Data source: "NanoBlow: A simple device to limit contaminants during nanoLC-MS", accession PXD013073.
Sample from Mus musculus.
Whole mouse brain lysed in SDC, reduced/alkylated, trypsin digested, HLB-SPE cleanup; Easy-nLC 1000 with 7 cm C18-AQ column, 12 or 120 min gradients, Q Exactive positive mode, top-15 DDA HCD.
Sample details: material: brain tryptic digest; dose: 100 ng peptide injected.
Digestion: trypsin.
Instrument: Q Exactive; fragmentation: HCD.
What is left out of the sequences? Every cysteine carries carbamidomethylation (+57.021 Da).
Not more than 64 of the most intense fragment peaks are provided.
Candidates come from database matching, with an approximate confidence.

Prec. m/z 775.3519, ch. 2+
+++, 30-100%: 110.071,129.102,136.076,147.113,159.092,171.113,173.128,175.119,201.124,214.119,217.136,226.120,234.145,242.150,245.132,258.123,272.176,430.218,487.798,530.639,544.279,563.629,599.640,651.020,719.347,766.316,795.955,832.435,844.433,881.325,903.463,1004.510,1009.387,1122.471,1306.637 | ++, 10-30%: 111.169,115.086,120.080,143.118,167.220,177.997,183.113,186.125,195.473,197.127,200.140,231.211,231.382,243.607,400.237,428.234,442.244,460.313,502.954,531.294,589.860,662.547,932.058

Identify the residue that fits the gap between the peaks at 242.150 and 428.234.
Observed difference: 186.084. Matching residue: tryptophan (W). Residue mass: 186.079.

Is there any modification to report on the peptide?
Nope.

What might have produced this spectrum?
VAAWLQDSEEMDR
Estimated probability: 99%

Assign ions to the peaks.
143.118 → a2
159.092 → immonium W
171.113 → b2
175.119 → y1
242.150 → b3
400.237 → a4
428.234 → b4
442.244 → int. AAWL
881.325 → y7
1009.387 → y8
1122.471 → y9

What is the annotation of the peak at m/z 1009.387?
What appears at m/z 1009.387 is y8, namely the last 8 residues (QDSEEMDR), charge 1+.

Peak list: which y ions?
y1, y7, y8 and y9.

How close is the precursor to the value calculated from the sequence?
By calculation the m/z is 775.3512, which means an error of +0.9 ppm.

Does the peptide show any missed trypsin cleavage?
No, none.